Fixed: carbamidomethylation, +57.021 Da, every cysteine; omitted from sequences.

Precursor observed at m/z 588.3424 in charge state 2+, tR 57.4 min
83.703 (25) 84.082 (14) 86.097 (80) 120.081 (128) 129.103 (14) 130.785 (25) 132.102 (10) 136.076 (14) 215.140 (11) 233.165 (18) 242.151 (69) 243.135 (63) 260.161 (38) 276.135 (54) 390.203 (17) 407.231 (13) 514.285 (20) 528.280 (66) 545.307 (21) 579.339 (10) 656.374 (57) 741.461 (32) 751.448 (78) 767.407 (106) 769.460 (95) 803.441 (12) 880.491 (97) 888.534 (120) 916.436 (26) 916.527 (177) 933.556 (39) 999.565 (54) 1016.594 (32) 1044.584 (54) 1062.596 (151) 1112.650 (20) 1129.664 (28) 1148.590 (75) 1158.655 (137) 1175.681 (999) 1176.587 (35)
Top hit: RELEKLFQL, 0.99
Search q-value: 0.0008
Order not fixed by the main ion series: R1-E4
Identified fragments:
83.703 (25) [?] 84.082 (14) [immonium K-NH3] 86.097 (80) [immonium L/I] 120.081 (128) [immonium F] 129.103 (14) [?] 130.785 (25) [?] 132.102 (10) [y1] 136.076 (14) [?] 215.140 (11) [?] 233.165 (18) [?] 242.151 (69) [y2-H2O] 243.135 (63) [y2-NH3] 260.161 (38) [y2] 276.135 (54) [?] 390.203 (17) [y3-NH3] 407.231 (13) [y3] 514.285 (20) [b8-NH3(2+)] 528.280 (66) [b4] 545.307 (21) [?] 579.339 (10) [p-H2O(2+)] 656.374 (57) [b5] 741.461 (32) [a6] 751.448 (78) [b6-H2O] 767.407 (106) [?] 769.460 (95) [b6] 803.441 (12) [?] 880.491 (97) [?] 888.534 (120) [a7] 916.436 (26) [?] 916.527 (177) [b7] 933.556 (39) [?] 999.565 (54) [?] 1016.594 (32) [a8] 1044.584 (54) [b8] 1062.596 (151) [?] 1112.650 (20) [?] 1129.664 (28) [?] 1148.590 (75) [?] 1158.655 (137) [?] 1175.681 (999) [p] 1176.587 (35) [?]

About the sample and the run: Species: Homo sapiens. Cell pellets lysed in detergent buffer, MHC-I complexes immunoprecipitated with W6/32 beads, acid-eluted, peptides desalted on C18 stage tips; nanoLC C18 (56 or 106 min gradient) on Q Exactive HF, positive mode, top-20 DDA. The experiment did not involve protease digestion of the sample. Which instrument? Q Exactive HF.